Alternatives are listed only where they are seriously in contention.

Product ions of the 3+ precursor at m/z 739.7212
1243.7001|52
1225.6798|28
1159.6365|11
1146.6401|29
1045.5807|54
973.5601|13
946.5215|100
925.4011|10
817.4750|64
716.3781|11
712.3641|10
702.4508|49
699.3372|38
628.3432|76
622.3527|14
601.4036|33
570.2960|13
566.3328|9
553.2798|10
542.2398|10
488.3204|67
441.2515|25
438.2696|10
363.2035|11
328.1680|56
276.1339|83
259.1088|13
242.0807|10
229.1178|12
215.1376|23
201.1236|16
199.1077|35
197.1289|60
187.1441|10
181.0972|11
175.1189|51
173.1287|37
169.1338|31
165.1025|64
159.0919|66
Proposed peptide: FQPVMIEEPTVEDTISILR (near certain)
Mods: none; Chemical formula: C99H161N23O32S; Precursor error: +0.9 ppm; Explained intensity: 77%; Bonds covered: 11 of 18; Source protein: Chaperone protein ClpB (clpB, A1AY35); Residues: 333-351
Annotated peaks: int PV-CO (169.13), int TV-CO (173.13), y1 (175.12), int PT-H2O (181.10), int TI-CO (187.14), int PV (197.13), int PT (199.11), int TV (201.12), int TI (215.14), int VE (229.12), b2-NH3 (259.11), b2 (276.13), int PVM (328.17), int PVMI (441.25), y4 (488.32), int PVMIE (570.30), y5 (601.40), y11^2 (622.35), int PVMIEE (699.34), y6 (702.45), b6 (716.38), y7 (817.48), y8 (946.52), y9 (1045.58), y10 (1146.64), y11-H2O (1225.68), y11 (1243.70)

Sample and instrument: The analysed material came from Paracoccus denitrificans PD1222. Experimental condition: strain: PD1222; material: cells; time: mid-exponential phase; extract: SDS lysate, tryptic peptides (SP3). The sample was digested using trypsin. The instrument used was Q Exactive.